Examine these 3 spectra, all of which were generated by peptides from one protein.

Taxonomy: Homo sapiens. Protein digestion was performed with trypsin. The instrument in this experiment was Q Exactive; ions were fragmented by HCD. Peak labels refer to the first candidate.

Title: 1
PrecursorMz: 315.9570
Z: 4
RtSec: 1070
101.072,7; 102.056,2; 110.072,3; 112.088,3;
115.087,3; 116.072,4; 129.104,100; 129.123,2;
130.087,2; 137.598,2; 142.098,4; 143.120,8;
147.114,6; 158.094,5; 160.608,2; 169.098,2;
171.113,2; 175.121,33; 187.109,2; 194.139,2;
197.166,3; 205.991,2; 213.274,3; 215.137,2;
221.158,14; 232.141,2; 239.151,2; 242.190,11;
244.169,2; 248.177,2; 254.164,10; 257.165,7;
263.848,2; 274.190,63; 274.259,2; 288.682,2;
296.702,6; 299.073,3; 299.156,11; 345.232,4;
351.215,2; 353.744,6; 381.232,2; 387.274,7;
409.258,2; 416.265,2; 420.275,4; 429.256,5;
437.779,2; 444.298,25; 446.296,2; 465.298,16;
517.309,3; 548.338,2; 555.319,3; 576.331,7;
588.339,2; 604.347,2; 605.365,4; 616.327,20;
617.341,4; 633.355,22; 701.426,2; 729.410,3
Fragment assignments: y1 +R (175.121), y2 +V (274.190), y2++ (137.598), y3 +L (387.274), y3++ (194.139), y4 +G (444.298), b2 +LK (242.190), b4++ +PR (248.177), b5++ +P (296.702), b6++ +P (345.232), b7++ +Q (409.258), b8++ +G (437.779), y1-NH3 (158.094), y2-NH3 (257.165), b8-NH3++ (429.256), internal-PRP (351.215), internal-PRPPQ (576.331), internal-PRPPQG (633.355), imm Q (101.072), imm R-NH3 (112.088)
Peptide call: LKPRPPQGLVR (confidence 99%)

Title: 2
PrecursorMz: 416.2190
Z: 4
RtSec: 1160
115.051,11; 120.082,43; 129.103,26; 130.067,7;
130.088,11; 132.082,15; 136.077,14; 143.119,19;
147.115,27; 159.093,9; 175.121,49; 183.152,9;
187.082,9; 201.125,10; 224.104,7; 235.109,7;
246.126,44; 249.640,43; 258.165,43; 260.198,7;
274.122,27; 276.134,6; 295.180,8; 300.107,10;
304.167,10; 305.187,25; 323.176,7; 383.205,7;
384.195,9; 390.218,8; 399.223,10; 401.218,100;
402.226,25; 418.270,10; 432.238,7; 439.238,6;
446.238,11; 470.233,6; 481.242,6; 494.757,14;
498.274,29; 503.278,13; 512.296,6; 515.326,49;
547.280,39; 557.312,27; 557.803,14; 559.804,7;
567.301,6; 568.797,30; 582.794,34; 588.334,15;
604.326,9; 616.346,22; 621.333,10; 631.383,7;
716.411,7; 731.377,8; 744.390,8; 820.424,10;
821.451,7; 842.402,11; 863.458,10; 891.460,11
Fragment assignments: y1 +R (175.121), y2 +E (304.167), y3 +P (401.218), y4 +P (498.274), y4++ (249.640), y8 (820.424), y10++ +HR (557.312), y11++ +Q (621.333), b2 +SW (274.122), b6 (842.402), b7++ +P (470.233), b9++ +PG (547.280), b10++ +A (582.794), y3-H2O (383.205), y3-NH3 (384.195), y4-NH3 (481.242), a2 (246.126), internal-FQ (276.134), internal-PPGA (323.176), imm F (120.082), imm W (159.093)
Peptide call: SWFQHRPPGAPPER (confidence 99%)

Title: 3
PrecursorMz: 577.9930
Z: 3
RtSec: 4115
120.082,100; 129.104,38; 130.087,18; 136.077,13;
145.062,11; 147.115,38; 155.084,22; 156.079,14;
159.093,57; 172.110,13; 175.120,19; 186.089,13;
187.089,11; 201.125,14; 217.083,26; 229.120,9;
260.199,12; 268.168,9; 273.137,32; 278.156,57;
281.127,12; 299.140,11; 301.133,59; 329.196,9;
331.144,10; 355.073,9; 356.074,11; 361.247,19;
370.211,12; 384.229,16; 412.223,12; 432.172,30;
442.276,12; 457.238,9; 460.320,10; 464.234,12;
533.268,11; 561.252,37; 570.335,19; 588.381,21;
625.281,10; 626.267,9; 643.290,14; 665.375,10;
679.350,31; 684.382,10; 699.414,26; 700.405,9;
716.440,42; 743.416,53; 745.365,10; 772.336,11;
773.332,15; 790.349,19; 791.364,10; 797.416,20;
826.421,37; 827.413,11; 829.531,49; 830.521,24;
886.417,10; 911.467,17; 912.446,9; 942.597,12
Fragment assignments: y1 +K (147.115), y2 +L (260.199), y3 +T (361.247), y4 +V (460.320), y5 +Q (588.381), y6 +Q (716.440), y7 +I (829.531), y8 +L (942.597), b2 +SG (145.062), b7 (643.290), b8 +F (790.349), y1-H2O (129.104), y1-NH3 (130.087), y6-NH3 (699.414), b7-H2O (625.281), b7-NH3 (626.267), b8-H2O (772.336), b8-NH3 (773.332), b9-NH3 (886.417), internal-IQQ (370.211), imm F (120.082)
Peptide call: SGQGQGQFLIQQVTLK (confidence 99%)

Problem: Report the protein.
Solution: Mannosyl-oligosaccharide glucosidase (MOGS, Q13724).

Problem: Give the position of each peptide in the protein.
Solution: SWFQHRPPGAPPER (283-296), SGQGQGQFLIQQVTLK (312-327), LKPRPPQGLVR (664-674).

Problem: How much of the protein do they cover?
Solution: Out of 837 residues, 41; that is 5%.